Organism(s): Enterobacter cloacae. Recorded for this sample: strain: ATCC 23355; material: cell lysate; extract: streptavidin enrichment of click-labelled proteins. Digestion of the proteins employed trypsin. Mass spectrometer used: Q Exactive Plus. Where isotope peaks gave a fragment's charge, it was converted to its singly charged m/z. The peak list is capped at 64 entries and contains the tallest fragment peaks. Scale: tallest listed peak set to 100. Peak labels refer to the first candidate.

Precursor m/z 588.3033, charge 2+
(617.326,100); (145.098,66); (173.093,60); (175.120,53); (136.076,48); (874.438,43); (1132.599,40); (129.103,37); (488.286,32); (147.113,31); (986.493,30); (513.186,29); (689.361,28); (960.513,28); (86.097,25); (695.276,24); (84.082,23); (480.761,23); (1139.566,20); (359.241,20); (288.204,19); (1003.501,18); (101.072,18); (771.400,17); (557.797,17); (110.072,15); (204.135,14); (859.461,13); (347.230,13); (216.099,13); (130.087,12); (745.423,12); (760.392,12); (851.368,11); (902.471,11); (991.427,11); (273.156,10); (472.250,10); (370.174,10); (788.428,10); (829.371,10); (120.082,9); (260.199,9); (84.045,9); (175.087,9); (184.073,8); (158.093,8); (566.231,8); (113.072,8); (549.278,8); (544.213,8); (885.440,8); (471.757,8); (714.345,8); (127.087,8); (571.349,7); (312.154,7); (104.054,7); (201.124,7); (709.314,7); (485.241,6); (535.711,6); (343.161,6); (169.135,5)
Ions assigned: no ion series assigned
Proposed sequence: unknown